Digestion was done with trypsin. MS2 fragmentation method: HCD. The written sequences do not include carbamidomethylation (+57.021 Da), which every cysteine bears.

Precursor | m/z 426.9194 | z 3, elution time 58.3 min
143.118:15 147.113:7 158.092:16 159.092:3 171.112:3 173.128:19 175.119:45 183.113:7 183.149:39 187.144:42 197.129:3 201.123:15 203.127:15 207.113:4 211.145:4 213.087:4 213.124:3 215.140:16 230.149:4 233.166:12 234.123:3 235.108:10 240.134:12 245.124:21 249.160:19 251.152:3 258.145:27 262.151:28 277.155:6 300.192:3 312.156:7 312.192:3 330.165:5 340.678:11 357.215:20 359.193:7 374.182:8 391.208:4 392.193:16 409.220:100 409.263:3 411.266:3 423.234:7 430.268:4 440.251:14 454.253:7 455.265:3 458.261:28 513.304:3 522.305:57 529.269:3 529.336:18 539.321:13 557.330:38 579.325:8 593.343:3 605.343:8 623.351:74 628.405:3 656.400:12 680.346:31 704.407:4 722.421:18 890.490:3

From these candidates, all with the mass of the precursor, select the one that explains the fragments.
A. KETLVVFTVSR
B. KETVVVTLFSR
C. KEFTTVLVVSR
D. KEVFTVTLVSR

Pick B, KETVVVTLFSR. b and y ions with a match: 4 for A, 11 for B, 3 for C and 5 for D.

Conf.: 0.99
Labelled peaks: 158.092 is y1-NH3, 173.128 is TV-CO internal, 175.119 is y1, 183.113 is TV-H2O internal, 187.144 is TL-CO internal, 197.129 is TL-H2O internal, 201.123 is TV internal, 207.113 is FS-CO internal, 215.140 is TL internal, 230.149 is a2, 235.108 is FS internal, 240.134 is b2-H2O, 245.124 is y2-NH3, 258.145 is b2, 262.151 is y2, 300.192 is TVV internal, 312.156 is ETV-H2O internal, 330.165 is ETV internal, 359.193 is b3, 391.208 is y3-H2O, 392.193 is y3-NH3, 409.220 is y3, 430.268 is a4, 440.251 is b4-H2O, 458.261 is b4, 522.305 is y4, 529.336 is a5, 539.321 is b5-H2O, 557.330 is b5, 605.343 is y5-H2O, 623.351 is y5, 628.405 is a6, 656.400 is b6, 704.407 is y6-H2O, 722.421 is y6